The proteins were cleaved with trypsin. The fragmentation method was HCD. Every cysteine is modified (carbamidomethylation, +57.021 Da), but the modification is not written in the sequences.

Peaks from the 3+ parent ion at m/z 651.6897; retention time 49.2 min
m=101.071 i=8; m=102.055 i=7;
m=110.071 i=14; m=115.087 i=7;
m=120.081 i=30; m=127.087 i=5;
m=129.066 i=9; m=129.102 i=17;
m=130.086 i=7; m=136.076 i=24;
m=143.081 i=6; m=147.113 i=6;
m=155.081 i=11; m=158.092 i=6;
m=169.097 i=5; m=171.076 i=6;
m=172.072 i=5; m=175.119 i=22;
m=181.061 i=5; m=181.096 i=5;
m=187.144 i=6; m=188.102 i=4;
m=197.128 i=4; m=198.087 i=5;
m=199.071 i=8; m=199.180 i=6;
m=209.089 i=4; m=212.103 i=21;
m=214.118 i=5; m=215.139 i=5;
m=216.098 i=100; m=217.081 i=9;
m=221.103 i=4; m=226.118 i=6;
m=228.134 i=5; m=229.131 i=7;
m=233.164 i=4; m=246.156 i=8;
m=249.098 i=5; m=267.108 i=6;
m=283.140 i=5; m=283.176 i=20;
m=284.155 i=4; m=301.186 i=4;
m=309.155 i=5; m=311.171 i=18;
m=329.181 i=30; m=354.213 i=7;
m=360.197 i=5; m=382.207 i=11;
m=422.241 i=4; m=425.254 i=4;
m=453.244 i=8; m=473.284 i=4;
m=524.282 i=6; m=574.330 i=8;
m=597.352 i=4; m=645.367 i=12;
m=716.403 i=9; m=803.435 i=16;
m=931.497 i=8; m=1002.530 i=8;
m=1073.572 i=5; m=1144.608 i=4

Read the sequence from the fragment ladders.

For the precursor at m/z 651.6897 in charge state 3+, the neutral mass is 1952.047 Da.

Start at 19.018 (water plus a proton) and follow the y series from the C-terminus:
y1 175.119: +156.101 = R
y2 246.156: +71.037 = A
y3 360.197: +114.041 = N
y4 473.284: +113.087 = L/I
y5 574.330: +101.046 = T
y6 645.367: +71.037 = A
y7 716.403: +71.036 = A
y8 803.435: +87.032 = S
y9 931.497: +128.062 = Q
y10 1002.530: +71.033 = A
y11 1073.572: +71.042 = A
y12 1144.608: +71.036 = A
The gap from the last y ion to the whole peptide (MH+) is 808.45, which corresponds to a gap of unknown composition

The b ladder begins at 1.007 (a proton) and is read from the N-terminus:
b2 216.098: +215.091 = maybe N + T, or Q + S; order not shown
b3 329.181: +113.083 = L/I

b 329.181 plus y 1144.608 differs from the neutral mass plus two protons by 480.27 = a gap of unknown composition

From these steps alone: [215.091 Da]L[480.27 Da]AAAQSAATLNAR. Read L as L or I.

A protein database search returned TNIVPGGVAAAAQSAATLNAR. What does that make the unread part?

215.091 Da is TN, whose residues add up to 215.091.
480.27 Da is VPGGVA, whose residues add up to 480.270.
Its calculated mass is 1952.044 Da, and the precursor gives 1952.047.

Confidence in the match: 99%
Peaks accounted for:
  175.12 y1 +R
  246.16 y2 +A
  360.20 y3 +N
  473.28 y4 +L
  574.33 y5 +T
  645.37 y6 +A
  716.40 y7 +A
  803.44 y8 +S
  931.50 y9 +Q
  1002.53 y10 +A
  1073.57 y11 +A
  1144.61 y12 +A
  216.10 b2 +TN
  329.18 b3 +I
  158.09 y1-NH3
  229.13 y2-NH3
  198.09 b2-H2O
  199.07 b2-NH3
  311.17 b3-H2O
  188.10 a2
  301.19 a3
  115.09 AA-CO internal
  127.09 PG-CO internal
  143.08 AA internal
  155.08 PG internal
  187.14 TL-CO internal
  197.13 VP internal
  212.10 PGG internal
  214.12 GGV internal
  215.14 TL internal
  228.13 NI internal
  382.21 PGGVA internal
  453.24 PGGVAA internal
  101.07 imm(Q)